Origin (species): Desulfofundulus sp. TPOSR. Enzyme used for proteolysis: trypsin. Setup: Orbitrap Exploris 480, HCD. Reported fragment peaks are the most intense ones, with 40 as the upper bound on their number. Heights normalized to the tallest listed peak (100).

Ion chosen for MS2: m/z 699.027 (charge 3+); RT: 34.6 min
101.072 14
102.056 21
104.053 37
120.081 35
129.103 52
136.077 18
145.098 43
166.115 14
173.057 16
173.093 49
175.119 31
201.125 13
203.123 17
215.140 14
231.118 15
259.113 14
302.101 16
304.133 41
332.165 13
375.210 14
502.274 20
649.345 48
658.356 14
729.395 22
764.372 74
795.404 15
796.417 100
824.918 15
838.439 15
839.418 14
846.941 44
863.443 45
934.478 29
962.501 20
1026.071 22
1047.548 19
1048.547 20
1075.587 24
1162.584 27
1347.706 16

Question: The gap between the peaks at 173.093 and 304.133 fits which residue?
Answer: The step is 131.040; methionine (M) has residue mass 131.040 and matches it.

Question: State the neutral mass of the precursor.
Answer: 2094.059 Da, the result of (m/z minus 1.00728) times 3.

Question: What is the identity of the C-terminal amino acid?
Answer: R, that is, arginine.

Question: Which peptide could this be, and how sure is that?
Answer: TAMVTPFGKDLAVDFQQAR, probability 0.99

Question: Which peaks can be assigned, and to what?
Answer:
ion	m/z
y1	175.119
y4	502.274
y5	649.345
y6	764.372
y7	863.443
y8	934.478
y10	1162.584
y12	1347.706
y14++	796.417
y15++	846.941
b2	173.093
b3	304.133
a2	145.098
internal VT	201.125
internal MV-CO	203.123
internal MV	231.118
internal MVT	332.165
internal PFGKDL	658.356
imm(Q)	101.072
imm(M)	104.053
imm(F)	120.081

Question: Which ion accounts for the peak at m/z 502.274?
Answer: Assignment for m/z 502.274: y4, i.e. the last 4 residues (QQAR), charge 1+.

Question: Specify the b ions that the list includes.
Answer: b2 and b3.